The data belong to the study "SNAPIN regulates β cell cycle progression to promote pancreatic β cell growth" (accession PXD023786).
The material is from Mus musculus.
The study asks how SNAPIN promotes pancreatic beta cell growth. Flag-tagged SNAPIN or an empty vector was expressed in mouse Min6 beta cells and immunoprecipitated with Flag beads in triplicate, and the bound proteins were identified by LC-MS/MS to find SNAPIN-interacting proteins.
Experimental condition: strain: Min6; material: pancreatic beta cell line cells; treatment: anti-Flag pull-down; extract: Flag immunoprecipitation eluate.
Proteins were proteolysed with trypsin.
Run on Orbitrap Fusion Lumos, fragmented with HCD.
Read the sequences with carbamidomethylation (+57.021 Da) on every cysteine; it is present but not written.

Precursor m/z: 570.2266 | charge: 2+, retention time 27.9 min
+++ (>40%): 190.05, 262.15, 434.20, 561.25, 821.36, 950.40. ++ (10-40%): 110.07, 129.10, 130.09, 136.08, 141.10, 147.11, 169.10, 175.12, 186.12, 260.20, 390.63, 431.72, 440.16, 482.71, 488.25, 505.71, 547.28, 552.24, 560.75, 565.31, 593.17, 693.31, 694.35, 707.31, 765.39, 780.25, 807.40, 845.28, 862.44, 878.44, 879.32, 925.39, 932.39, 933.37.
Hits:
#1 (+42.01)-M(+15.99)ENCLGDSR 0.99
PTMs: acetylation on the N-terminus and oxidation on M1
Matched intensity: 43%
Backbone bonds with an ion: 7 of 8
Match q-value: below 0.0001
From protein: LIM domain and actin-binding protein 1 (Lima1, Q9ERG0)
Taxon: Mus musculus
Precursor neutral mass: 1138.439 Da
Residues whose order the peaks leave open: G6-D7
Matched peaks: y1+ (175.12), b1+ (190.05), y2+ (262.15), y4+ (434.20), y5+ (547.28), b4+ (593.17), y6+ (707.31), y7+ (821.36), y8-H2O+ (932.39), y8-NH3+ (933.37), y8+ (950.40)
Likely interfering peptide: GSHCSGSGDPAEYNLR (3+, m/z 569.58): y4+ (565.31), y5+ (694.35), y6+ (765.39), b9+ (845.28), y7+ (862.44)